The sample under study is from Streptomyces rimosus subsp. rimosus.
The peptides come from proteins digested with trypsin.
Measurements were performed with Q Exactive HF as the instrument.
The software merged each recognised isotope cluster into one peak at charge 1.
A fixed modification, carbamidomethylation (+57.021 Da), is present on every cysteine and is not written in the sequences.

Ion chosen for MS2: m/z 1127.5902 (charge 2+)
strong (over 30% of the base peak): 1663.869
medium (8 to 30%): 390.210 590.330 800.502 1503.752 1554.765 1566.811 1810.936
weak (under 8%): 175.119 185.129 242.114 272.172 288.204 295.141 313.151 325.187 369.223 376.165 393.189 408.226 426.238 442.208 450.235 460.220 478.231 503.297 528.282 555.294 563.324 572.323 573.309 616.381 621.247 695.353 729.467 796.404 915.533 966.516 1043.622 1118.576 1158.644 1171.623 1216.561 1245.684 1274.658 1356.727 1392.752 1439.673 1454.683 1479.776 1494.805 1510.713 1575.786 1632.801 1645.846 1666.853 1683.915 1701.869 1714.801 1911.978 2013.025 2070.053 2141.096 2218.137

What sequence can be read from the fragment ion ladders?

Precursor (2+) at m/z 1127.5902: neutral mass 2253.166 Da.

Start at 19.018 (water plus a proton) and follow the y series from the C-terminus:
y1 175.119: +156.101 = R
y? 390.210: +215.091 = tentatively N + T, or Q + S, order unknown
y? 503.297: +113.087 = L/I
y? 616.381: +113.084 = L/I
y? 729.467: +113.086 = L/I
y? 800.502: +71.035 = A
y? 915.533: +115.031 = D
y? 1043.622: +128.089 = K
y? 1158.644: +115.022 = D
y? 1245.684: +87.040 = S
y? 1392.752: +147.068 = F
y? 1479.776: +87.024 = S
y? 1566.811: +87.035 = S
y? 1663.869: +97.058 = P
y? 1810.936: +147.067 = F
y? 1911.978: +101.042 = T
y? 2013.025: +101.047 = T
y? 2070.053: +57.028 = G
y? 2141.096: +71.043 = A
Gap from the last y ion to MH+: 113.08 = L/I

b ions, from the N-terminus, starting at a proton (1.007):
b2 185.129: +184.122 = tentatively A + L/I, order unknown
b? 1454.683: +1269.554 = a gap, not read here

So far the sequence reads LAGTTFPSSFSDKDALLL<gap 215.091>R, with masses in place of the unread parts. Any L could be I.

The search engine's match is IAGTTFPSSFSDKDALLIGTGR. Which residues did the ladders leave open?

The gap of 215.091 is GTG, calculated 215.091.
Calculated mass 2253.164 Da; observed 2253.166 Da.

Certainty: 99%
Peak identities:
* 175.12 = y1
* 185.13 = b2
* 325.19 = b4-H2O
* 390.21 = y4
* 426.24 = b5-H2O
* 478.23 = internal FSDK
* 503.30 = y5
* 573.31 = b6-H2O
* 616.38 = y6
* 729.47 = y7
* 800.50 = y8
* 915.53 = y9
* 1043.62 = y10
* 1118.58 = p-H2O²⁺
* 1158.64 = y11
* 1245.68 = y12
* 1392.75 = y13
* 1454.68 = b14
* 1479.78 = y14
* 1566.81 = y15
* 1645.85 = y16-H2O
* 1663.87 = y16
* 1810.94 = y17
* 1911.98 = y18
* 2013.03 = y19
* 2070.05 = y20
* 2141.10 = y21